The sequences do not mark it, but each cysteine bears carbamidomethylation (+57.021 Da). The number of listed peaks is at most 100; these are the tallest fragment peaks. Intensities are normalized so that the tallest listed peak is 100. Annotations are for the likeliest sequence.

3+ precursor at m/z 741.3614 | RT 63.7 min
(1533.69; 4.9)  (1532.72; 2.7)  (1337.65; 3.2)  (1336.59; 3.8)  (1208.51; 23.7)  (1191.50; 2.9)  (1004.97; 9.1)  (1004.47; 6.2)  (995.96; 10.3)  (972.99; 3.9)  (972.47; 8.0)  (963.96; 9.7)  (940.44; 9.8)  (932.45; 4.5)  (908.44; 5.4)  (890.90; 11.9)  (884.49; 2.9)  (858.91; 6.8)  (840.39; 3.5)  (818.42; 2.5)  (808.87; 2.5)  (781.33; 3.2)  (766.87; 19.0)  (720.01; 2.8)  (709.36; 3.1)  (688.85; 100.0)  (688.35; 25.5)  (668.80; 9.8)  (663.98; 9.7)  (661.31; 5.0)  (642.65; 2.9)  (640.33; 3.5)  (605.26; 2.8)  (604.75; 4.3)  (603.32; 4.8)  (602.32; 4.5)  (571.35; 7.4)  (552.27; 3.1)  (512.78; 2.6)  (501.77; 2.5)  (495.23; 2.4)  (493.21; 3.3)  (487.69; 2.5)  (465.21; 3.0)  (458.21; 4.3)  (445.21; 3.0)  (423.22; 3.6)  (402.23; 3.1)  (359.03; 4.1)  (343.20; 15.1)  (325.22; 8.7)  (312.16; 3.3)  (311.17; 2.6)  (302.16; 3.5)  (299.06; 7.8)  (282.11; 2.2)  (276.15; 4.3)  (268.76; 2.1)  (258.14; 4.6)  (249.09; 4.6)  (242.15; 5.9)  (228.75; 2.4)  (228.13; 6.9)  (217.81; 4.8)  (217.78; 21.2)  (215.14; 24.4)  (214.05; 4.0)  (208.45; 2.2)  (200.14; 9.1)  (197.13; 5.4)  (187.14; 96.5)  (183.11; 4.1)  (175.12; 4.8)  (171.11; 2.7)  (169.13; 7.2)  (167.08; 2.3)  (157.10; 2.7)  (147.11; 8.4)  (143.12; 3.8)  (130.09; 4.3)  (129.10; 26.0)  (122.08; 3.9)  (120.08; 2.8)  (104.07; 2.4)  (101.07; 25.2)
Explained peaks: 101.07 -> Imm-Q, 120.08 -> Imm-F, 129.10 -> y1-H2O, 130.09 -> y1-NH3, 147.11 -> y1, 187.14 -> a2, 197.13 -> b2-H2O, 215.14 -> b2, 258.14 -> y2-H2O, 276.15 -> y2, 325.22 -> int PVK, 343.20 -> b3, 423.22 -> y3, 445.21 -> int VTM[+15.9949]P, 552.27 -> y4, 604.75 -> y10++, 668.80 -> y11++, 766.87 -> y13++, 781.33 -> y6, 840.39 -> y14++, 858.91 -> y15-CH4SO++, 890.90 -> y15++, 908.44 -> y16-CH4SO++, 940.44 -> y16++, 972.47 -> y17-CH4SO++, 995.96 -> y17-NH3++, 1004.47 -> y17++, 1004.97 -> y17++ 13C, 1191.50 -> y10-NH3, 1208.51 -> y10, 1336.59 -> y11, 1532.72 -> y13
Peptide candidates:
1) TLQVTM[+15.9949]PVKPTNDNDEFEK	0.99
Formula: C95H152N24O35S
Calculated mass: 2221.0573 Da
Precursor error: +2.3 ppm
Share of listed intensity explained: 52%
Cleavages seen: 12 of 18
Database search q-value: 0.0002
Source protein: Tudor domain-containing protein 3 (TDRD3, Q9H7E2)
Position in protein: 114-132
Species: Homo sapiens
Neutral mass: 2221.062 Da
Order taken from the database: T1-L2, P7-V8, P10-D13, N14-D15

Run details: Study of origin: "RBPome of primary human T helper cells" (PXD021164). The sample under study is from Homo sapiens. The sample: material: induced regulatory CD4+ T cells; treatment: UV crosslinking; extract: oligo-dT RNA interactome capture eluate, RNase treated. The protease used was trypsin. Peptides were fragmented with HCD and the spectra were recorded on Q Exactive HF.